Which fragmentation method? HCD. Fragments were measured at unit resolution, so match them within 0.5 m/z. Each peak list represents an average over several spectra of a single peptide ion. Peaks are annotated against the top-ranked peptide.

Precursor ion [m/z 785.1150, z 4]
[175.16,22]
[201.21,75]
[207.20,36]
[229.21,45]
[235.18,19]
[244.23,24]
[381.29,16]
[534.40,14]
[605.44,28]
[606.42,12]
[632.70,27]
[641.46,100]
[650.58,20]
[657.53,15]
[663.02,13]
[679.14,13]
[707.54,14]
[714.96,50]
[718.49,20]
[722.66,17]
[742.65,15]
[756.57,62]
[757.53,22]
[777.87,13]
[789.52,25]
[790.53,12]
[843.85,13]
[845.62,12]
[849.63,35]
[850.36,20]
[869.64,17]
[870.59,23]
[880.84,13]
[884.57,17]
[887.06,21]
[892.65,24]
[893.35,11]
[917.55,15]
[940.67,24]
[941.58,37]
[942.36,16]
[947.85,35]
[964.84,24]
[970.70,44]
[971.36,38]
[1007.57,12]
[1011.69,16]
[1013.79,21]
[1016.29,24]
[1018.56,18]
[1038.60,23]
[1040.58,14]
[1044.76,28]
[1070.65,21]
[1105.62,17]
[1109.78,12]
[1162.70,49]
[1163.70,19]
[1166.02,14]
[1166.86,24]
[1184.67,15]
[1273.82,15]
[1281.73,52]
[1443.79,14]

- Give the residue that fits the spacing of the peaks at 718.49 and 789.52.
  Observed 71.03, residue mass 71.04, matched to alanine (A).

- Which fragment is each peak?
  175.16 [y1 +R], 534.40 [y4 +LMD], 605.44 [y5 +A], 718.49 [y6 +I], 789.52 [y7 +A], 917.55 [y8 +Q], 1018.56 [y9 +T], 1105.62 [y10 +S], 1162.70 [y11 +G], 650.58 [y12 2+ +H], 1443.79 [y14 +SG], 722.66 [y14 2+], 845.62 [y16 2+ +FV], 947.85 [y18 2+ +GF], 1016.29 [y19 2+ +H], 1044.76 [y20 2+ +G], 1273.82 [y24 2+], 849.63 [y24 3+], 892.65 [y25 3+ +E], 941.58 [y26 3+ +F], 970.70 [y27 3+ +S], 1013.79 [y28 3+ +E], 229.21 [b2 +VE], 707.54 [b20 3+], 1281.73 [y12-H2O], 201.21 [a2], 679.14 [y13 2+ or b6], 1166.02 [y22 2+ or b22-H2O 2+], 606.42 [y5 M+1], 790.53 [y7 M+1], 1163.70 [y11 M+1]

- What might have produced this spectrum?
  VESFESQNEGHGFFVSGHGSTQAIALMDR (0.99)

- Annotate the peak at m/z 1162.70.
  The peak at m/z 1162.70 comes from y11, that is, the last 11 residues (GSTQAIALMDR), charge 1+.

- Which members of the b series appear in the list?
  b2 and b20.